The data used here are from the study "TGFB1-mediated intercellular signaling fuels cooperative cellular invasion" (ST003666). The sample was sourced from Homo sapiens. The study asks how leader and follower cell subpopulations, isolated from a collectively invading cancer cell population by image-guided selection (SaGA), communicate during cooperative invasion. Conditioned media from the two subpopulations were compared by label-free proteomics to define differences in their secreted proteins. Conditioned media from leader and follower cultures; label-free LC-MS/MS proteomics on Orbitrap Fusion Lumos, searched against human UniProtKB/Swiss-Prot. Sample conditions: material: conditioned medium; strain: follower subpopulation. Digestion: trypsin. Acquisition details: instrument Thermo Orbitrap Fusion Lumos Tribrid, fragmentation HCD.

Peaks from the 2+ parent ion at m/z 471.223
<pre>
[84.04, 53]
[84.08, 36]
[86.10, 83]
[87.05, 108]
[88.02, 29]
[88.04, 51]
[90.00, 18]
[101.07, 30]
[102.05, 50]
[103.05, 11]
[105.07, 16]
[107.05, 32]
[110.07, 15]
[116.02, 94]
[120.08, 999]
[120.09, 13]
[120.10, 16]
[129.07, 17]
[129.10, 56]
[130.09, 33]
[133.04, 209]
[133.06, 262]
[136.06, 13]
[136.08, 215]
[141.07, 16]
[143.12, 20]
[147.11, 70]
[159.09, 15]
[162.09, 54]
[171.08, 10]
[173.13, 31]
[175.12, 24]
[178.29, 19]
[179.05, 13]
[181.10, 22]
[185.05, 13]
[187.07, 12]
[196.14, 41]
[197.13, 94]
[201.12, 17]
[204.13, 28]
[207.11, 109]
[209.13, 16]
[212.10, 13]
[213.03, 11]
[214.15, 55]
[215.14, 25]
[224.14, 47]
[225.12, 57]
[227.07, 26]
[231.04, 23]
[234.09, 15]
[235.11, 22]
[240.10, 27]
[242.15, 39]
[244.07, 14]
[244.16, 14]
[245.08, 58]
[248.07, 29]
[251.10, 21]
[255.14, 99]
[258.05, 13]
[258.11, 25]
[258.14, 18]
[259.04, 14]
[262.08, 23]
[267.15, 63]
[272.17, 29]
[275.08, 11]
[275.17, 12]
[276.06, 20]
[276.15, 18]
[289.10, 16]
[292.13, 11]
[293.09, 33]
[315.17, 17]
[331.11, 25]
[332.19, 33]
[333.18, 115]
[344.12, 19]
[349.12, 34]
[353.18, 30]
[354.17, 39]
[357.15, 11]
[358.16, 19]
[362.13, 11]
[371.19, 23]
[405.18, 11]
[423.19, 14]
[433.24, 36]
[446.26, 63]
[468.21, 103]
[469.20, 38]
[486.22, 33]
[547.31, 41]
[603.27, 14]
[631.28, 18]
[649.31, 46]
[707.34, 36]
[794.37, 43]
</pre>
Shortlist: {"FSC[Carbamidomethyl]TLGEK": "firm"}
Modified residues: carbamidomethylation on C3
Formula: C40H64N10O14S
Monoisotopic mass: 940.4324 Da
Share of listed intensity explained: 44%
Cleavages seen: 7 of 7
From protein: Fatty acid-binding protein 5 (FABP5, Q01469)
Measured neutral mass: 940.431 Da
Peptide ends: one end was not made by the enzyme
Fragment ions:
147.11 → y1+
276.15 → y2+
333.18 → y3+
446.26 → y4+
547.31 → y5+
707.34 → y6+
794.37 → y7+
235.11 → b2+
129.10 → y1-H2O+
130.09 → y1-NH3+
258.14 → y2-H2O+
315.17 → y3-H2O+
207.11 → a2+
331.11 → int SC[Carbamidomethyl]T-H2O
349.12 → int SC[Carbamidomethyl]T
84.04 → Imm-E-H2O
84.08 → Imm-K-NH3
86.10 → Imm-L/I
102.05 → Imm-E
120.08 → Imm-F
133.04 → Imm-C(cam)